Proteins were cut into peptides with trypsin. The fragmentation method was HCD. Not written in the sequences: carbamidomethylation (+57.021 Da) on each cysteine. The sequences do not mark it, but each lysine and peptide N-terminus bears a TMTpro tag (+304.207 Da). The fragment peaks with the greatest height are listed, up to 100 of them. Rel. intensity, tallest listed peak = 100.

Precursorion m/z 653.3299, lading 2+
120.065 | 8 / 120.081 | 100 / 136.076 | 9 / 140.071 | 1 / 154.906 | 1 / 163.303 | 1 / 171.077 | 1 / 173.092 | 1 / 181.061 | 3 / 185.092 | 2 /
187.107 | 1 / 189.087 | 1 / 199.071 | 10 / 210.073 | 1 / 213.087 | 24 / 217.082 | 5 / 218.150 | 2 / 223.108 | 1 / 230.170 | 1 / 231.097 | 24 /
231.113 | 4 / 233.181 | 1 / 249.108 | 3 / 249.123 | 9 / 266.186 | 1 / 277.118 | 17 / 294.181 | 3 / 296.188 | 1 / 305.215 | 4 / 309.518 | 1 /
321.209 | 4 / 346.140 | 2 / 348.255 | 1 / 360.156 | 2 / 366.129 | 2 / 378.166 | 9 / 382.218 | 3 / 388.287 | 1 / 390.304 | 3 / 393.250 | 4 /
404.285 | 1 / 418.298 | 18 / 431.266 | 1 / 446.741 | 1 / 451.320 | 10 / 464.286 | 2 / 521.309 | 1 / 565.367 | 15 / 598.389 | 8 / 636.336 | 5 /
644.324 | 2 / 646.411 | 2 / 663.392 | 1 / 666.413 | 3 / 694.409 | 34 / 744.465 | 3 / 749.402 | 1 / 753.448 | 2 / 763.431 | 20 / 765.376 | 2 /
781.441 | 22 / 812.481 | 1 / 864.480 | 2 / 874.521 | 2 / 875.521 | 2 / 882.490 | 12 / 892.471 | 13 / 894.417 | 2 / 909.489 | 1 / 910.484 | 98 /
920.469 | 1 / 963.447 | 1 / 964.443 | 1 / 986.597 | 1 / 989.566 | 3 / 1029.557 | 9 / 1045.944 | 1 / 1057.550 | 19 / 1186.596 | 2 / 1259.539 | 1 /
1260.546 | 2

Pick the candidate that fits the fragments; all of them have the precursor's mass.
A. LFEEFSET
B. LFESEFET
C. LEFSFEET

Choose B, LFESEFET. Totals of matched b and y ions: 7 for A, 9 for B and 7 for C.

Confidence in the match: 99%
Fragment matches: 120.065 y(1), 249.108 y(2), 418.298 b(1), 565.367 b(2), 694.409 b(3), 781.441 b(4), 910.484 b(5), 1057.550 b(6), 1186.596 b(7), 231.097 y(2)-H2O, 378.166 y(3)-H2O, 763.431 b(4)-H2O, 892.471 b(5)-H2O, 390.304 a(1), 666.413 a(3), 753.448 a(4), 882.490 a(5), 1029.557 a(6), 644.324 parent-H2O^2+, 189.087 internal-ES-CO, 199.071 internal-ES-H2O, 217.082 internal-ES, 249.123 internal-FE-CO, 277.118 internal-FE, 120.081 imm F, 305.215 tag ion